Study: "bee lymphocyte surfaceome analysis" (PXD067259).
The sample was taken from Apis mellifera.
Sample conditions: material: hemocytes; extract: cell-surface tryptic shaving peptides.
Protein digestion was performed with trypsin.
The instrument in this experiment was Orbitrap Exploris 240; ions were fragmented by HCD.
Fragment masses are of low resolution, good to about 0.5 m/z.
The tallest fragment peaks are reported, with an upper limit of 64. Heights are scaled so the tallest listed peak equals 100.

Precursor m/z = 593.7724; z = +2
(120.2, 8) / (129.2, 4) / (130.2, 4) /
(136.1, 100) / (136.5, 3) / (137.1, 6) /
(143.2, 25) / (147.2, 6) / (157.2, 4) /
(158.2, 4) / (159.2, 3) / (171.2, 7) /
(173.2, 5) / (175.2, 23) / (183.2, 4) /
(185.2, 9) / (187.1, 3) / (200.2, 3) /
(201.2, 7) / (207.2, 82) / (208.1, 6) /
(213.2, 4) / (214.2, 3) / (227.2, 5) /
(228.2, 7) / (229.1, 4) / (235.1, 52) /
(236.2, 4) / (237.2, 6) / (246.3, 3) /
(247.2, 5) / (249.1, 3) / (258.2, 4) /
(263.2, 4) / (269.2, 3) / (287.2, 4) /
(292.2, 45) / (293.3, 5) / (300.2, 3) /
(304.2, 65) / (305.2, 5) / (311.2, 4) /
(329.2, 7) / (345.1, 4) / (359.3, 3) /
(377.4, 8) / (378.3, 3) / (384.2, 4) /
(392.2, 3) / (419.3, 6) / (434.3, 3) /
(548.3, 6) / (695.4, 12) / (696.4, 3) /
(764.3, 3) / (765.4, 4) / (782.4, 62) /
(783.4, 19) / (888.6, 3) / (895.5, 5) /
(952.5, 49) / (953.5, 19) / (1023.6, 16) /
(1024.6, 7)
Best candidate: YAGISFEDER, 0.99
Mods: none | Monoisotopic mass: 1185.5302 Da | Precursor mass error: +0.0 ppm | Bonds covered: 9 of 9 | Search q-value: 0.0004 | Source protein: glutathione transferase (LOC552283, A0A7M7L0F8) | Position in protein: 252-261 | Observed mass: 1185.530 Da | Specificity: one end was not made by the enzyme | Order not fixed by the main ion series: none
Fragment assignments: 120.2 [immonium F], 157.2 [y1-H2O], 175.2 [y1], 207.2 [a2], 235.1 [b2], 287.2 [y2-NH3], 292.2 [b3], 304.2 [y2], 377.4 [a4], 419.3 [y3], 548.3 [y4], 695.4 [y5], 696.4 [y5 isotope], 764.3 [y6-H2O], 765.4 [y6-NH3], 782.4 [y6], 783.4 [y6 isotope], 895.5 [y7], 952.5 [y8], 953.5 [y8 isotope], 1023.6 [y9], 1024.6 [y9 isotope]